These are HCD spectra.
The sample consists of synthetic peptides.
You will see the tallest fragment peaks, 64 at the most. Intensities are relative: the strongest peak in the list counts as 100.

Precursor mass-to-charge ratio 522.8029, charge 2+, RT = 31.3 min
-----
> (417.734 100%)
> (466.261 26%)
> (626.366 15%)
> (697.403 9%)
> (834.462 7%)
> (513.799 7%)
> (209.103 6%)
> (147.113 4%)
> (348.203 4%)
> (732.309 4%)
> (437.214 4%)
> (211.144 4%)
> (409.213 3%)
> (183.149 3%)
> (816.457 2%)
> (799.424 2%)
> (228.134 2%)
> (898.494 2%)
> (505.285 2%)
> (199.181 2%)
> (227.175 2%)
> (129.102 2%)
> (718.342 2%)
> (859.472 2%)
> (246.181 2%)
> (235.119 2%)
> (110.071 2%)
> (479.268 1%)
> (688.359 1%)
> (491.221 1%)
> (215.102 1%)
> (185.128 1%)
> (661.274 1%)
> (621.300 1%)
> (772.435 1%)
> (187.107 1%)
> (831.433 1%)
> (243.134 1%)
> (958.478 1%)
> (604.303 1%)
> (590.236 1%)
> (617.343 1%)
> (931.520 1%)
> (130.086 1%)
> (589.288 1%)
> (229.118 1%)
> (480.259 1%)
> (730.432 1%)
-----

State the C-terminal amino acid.
Residue: lysine (K).

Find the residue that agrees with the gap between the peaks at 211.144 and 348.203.
The gap comes to 137.059. The residue that fits is histidine (H), residue mass 137.059.

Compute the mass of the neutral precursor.
Evaluating 2 × (m/z − 1.00728) gives 1043.591 Da.

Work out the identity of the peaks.
147.113  y_1 +K
246.181  y_2 +V
626.366  y_5 +PPW
697.403  y_6 +A
834.462  y_7 +H
417.734  y_7^2
931.520  y_8 +P
466.261  y_8^2
211.144  b_2 +LP
348.203  b_3 +H
799.424  b_7
898.494  b_8 +V
129.102  y_1-18
130.086  y_1-17
183.149  a_2
513.799  prec-18^2
209.103  internal-HA
235.119  internal-PH
480.259  internal-PPWV
110.071  immonium H

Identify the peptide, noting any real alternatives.
LPHAPPWVK [confident, 99%]

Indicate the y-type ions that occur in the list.
y1, y2, y5, y6, y7 and y8.

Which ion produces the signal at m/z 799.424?
Assignment for m/z 799.424: b_7, i.e. the first 7 residues (LPHAPPW), charge 1+.

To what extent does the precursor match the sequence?
The calculated value is m/z 522.8031, and the resulting error is -0.4 ppm.